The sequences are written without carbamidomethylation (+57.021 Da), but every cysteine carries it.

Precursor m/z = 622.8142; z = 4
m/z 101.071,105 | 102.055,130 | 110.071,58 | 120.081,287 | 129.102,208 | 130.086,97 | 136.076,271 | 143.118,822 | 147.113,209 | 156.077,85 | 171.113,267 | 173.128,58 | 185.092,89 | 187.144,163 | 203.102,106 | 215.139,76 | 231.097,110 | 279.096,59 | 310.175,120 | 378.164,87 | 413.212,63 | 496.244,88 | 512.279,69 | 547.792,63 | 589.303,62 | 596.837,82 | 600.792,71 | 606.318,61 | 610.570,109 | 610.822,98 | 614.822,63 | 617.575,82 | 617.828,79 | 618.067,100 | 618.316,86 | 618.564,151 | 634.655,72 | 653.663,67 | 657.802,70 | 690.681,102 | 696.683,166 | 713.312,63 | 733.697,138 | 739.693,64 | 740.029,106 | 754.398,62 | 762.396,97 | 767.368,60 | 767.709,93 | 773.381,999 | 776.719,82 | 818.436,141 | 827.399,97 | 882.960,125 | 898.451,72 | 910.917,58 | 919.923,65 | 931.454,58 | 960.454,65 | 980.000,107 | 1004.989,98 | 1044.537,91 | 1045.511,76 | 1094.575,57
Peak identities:
147.113: y1
310.175: y2
596.837: y10²⁺
818.436: y14²⁺
882.960: y15²⁺
634.655: y16³⁺
980.000: y17²⁺
653.663: y17³⁺
1044.537: y18²⁺
696.683: y18³⁺
739.693: y19³⁺
773.381: y20³⁺
171.113: b2
713.312: b13²⁺
1004.989: b18²⁺
129.102: y1-H2O
130.086: y1-NH3
1045.511: b19-H2O²⁺
143.118: a2
618.316: precursor-H2O⁴⁺
618.564: precursor-NH3⁴⁺
203.102: internal-TE-CO
231.097: internal-TE
102.055: imm E
110.071: imm H
136.076: imm Y
740.029: y19³⁺ iso1
Shortlist: {"AVTEQ(+0.98)GHELSNEERNLLSVAYK": "95%"}
Chemical formula: C106H170N30O39
Calculated mass: 2487.2241 Da
Precursor mass error: +1.4 ppm
Matched intensity: 61%
Bond coverage: 12 of 21
Neutral mass: 2487.228 Da
Order not shown by the fragments: A1-V2, L9-E12, R14-S18, V19-A20

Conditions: The sample was obtained from Homo sapiens. Experimental condition: material: colorectal tissue, microdissected cells (FFPE); clinical group: cancer. The digestion used trypsin. Fragmentation used: HCD.